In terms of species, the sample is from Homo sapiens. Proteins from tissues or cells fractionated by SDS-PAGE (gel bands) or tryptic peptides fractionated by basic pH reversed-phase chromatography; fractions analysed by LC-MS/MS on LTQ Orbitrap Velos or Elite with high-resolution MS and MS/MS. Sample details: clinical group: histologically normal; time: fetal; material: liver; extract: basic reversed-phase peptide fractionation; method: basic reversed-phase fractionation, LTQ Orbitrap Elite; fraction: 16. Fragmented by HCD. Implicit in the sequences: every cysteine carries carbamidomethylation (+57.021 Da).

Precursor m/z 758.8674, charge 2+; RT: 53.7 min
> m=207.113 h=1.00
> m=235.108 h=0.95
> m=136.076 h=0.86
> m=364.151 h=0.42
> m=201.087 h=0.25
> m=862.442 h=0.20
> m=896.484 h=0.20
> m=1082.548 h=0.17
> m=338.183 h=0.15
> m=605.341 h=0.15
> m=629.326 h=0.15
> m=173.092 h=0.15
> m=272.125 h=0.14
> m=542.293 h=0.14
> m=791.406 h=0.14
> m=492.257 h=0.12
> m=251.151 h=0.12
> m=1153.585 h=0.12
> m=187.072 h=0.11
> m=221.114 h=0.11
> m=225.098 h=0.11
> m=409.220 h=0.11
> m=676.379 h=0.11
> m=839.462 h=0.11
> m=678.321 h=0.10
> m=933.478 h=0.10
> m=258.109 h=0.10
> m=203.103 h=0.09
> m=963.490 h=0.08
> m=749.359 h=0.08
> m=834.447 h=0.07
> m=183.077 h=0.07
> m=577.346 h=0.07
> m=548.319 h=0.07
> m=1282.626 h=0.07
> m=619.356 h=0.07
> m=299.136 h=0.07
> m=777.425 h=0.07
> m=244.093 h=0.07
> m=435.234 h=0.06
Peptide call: YAEAGEGPISHLATT (99%)
PTMs: none
Theoretical neutral mass: 1515.7205 Da
Error: -0.2 ppm
Share of listed intensity explained: 81%
Protein's organism: Homo sapiens
Neutral mass: 1515.720 Da
Residues whose order the peaks leave open: Y1-A2, G5-E6, P8-I9, H11-A13
Annotated peaks:
207.113,a2
235.108,b2
136.076,imm(Y)
364.151,b3
201.087,AE internal
896.484,y9
1082.548,y11
338.183,ISH internal
629.326,y6
173.092,AT internal
272.125,AEA internal
542.293,y5
251.151,HL internal
1153.585,y12
187.072,GE internal
221.114,y2
225.098,SH internal
409.220,SHLA internal
839.462,y8
258.109,EAG internal
203.103,y2-18
183.077,AE-18 internal
548.319,PISHL internal
1282.626,y13
619.356,PISHLA internal
244.093,GEG internal
435.234,PISH internal